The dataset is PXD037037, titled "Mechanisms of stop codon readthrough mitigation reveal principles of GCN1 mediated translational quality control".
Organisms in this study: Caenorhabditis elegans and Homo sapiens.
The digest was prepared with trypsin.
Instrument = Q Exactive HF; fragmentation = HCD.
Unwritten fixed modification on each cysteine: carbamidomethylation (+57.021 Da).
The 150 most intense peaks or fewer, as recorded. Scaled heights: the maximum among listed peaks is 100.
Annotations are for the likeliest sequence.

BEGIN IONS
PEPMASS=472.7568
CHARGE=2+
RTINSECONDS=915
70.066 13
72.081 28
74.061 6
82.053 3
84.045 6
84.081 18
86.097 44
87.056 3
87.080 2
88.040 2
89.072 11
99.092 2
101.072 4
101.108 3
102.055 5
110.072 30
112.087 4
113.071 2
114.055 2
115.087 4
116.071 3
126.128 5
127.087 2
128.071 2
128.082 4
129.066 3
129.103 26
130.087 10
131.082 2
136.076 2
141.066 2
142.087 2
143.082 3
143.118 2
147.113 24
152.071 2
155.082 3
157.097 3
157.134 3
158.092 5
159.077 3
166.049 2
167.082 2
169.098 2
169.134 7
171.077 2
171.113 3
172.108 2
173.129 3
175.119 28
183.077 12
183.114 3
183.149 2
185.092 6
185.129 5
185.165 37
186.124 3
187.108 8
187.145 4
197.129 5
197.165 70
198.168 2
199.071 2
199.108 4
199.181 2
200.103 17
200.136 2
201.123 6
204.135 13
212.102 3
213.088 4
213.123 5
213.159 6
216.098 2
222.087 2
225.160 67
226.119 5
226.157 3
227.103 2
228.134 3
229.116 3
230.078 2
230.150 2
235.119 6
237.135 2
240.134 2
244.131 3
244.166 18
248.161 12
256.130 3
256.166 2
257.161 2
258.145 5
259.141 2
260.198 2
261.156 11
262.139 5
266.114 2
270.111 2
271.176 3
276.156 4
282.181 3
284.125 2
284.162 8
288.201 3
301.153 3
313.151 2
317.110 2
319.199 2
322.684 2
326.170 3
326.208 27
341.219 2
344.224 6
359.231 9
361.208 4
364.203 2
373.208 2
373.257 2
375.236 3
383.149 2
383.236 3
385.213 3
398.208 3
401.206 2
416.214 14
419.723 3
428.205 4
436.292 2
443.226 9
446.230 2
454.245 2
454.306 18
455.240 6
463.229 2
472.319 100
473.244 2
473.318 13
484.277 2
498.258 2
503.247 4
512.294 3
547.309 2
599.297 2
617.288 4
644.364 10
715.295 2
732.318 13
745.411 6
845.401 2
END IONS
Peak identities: y1 +R 175.119; y4 +LVC 547.309; y5 +P 644.364; y5++ 322.684; y6 +T 745.411; y6++ 373.208; b2 +QA 200.103; b3 +T 301.153; b4 +P 398.208; y1-NH3 158.092; y3-H2O 416.214; y6-H2O++ 364.203; b2-NH3 183.077; b3-NH3 284.125; a1 101.072; a2 172.108; ATPL internal 383.236; immonium P 70.066; immonium V 72.081; immonium T 74.061; immonium Q-NH3 84.045; immonium L/I 86.097; immonium R-NH3 112.087
Putative peptide: QATPLVCR (confidence 30%)
Neutral mass: 943.499 Da